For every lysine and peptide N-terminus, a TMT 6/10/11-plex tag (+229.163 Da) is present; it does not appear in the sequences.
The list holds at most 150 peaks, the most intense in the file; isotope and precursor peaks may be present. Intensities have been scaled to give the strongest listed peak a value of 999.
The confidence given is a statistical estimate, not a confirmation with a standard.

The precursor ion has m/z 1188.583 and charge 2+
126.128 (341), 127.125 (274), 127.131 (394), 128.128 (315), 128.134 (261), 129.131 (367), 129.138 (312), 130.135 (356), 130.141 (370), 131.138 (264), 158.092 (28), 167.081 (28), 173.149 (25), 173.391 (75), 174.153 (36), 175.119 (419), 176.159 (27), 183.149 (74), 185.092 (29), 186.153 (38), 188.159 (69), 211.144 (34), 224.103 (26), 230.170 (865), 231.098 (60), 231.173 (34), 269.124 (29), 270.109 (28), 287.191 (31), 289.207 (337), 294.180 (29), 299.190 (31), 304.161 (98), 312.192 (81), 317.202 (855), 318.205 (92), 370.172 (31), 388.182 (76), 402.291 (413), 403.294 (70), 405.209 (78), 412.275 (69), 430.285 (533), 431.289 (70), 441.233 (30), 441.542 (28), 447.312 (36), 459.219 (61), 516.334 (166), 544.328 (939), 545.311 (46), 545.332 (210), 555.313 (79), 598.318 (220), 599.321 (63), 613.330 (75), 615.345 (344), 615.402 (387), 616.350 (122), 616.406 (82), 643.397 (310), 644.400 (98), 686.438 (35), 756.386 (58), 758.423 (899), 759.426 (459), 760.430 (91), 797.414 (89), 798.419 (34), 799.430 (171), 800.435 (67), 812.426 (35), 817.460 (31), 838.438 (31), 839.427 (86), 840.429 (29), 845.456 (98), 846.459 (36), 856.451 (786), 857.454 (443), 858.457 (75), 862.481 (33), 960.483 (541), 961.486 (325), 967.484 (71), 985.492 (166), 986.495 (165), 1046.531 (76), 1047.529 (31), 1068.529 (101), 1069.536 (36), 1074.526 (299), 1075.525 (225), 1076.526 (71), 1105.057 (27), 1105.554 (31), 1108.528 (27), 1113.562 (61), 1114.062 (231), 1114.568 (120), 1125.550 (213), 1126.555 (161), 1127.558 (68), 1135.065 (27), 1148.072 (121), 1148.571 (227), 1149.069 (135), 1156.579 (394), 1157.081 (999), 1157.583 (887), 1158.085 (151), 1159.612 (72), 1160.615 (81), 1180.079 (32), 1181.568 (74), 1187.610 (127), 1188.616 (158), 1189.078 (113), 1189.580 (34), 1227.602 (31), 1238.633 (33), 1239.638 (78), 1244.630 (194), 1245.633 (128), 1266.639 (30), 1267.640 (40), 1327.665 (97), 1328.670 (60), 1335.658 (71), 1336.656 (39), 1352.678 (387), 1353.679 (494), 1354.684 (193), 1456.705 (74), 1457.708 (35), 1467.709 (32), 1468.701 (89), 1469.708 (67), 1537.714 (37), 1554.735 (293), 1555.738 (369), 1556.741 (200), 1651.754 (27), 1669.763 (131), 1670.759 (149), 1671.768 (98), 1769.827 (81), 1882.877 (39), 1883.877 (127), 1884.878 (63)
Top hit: SINVDSDNLGM(+15.99)EGPSPLTER
Assignment confidence: very high
Modified residues: oxidation on M11
Formula: C95[13C]4H163N26[15N]O38S
Cleavages seen: 16 of 19
Observed mass: 2375.151 Da
Identified fragments:
126.128 reporter
127.125 reporter
127.131 reporter
128.128 reporter
128.134 reporter
129.131 reporter
129.138 reporter
130.135 reporter
130.141 reporter
131.138 reporter
158.092 y1-17
167.081 int PS-18
175.119 y1
183.149 int PL-28
185.092 int PS
211.144 int PL
230.170 intact tag
231.098 int TE
231.173 intact tag isotope
289.207 a1
294.180 int PLT-18
304.161 y2
312.192 int PLT
317.202 b1
318.205 b1 isotope
388.182 y3-17
402.291 a2
403.294 a2 isotope
405.209 y3
412.275 b2-18
430.285 b2
431.289 b2 isotope
441.233 int PLTE
516.334 a3
544.328 b3
545.332 b3 isotope
598.318 y5-17
599.321 y5-17 isotope
615.345 y5
615.402 a4
616.350 y5 isotope
616.406 a4 isotope
643.397 b4
644.400 b4 isotope
758.423 b5
759.426 b5 isotope
760.430 b5 2nd isotope
799.430 y7
800.435 y7 isotope
817.460 a6
838.438 y8-18
839.427 y8-17
840.429 y8-17 isotope
845.456 b6
846.459 b6 isotope
856.451 y8
857.454 y8 isotope
858.457 y8 2nd isotope
960.483 b7
961.486 b7 isotope
967.484 y9-18
985.492 y9
986.495 y9 isotope
1046.531 a8
1047.529 a8 isotope
1068.529 y10-64
1069.536 y10-64 isotope
1074.526 b8
1075.525 b8 isotope
1076.526 b8 2nd isotope
1125.550 y11-64
1126.555 y11-64 isotope
1127.558 y11-64 2nd isotope
1156.579 p-64^2
1157.081 p-64^2 isotope
1157.583 p-64^2 2nd isotope
1158.085 p-64^2 3rd isotope
1227.602 b10-17
1238.633 y12-64
1244.630 b10
1245.633 b10 isotope
1327.665 b11-64
1328.670 b11-64 isotope
1352.678 y13-64
1353.679 y13-64 isotope
1354.684 y13-64 2nd isotope
1456.705 b12-64
1457.708 b12-64 isotope
1467.709 y14-64
1554.735 y15-64
1555.738 y15-64 isotope
1556.741 y15-64 2nd isotope
1669.763 y16-64
1670.759 y16-64 isotope
1671.768 y16-64 2nd isotope
1882.877 y18-64

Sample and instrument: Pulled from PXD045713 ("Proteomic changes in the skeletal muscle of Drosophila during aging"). The sample comes from Drosophila melanogaster. Conditions of this sample: run type: fraction series; strain: w1118; material: thorax (skeletal muscle), male; mixed conditions: age 1 week and 8 weeks; fraction: 7. Peptides were generated by digestion with trypsin. Note that the data were acquired on Orbitrap Fusion with HCD fragmentation.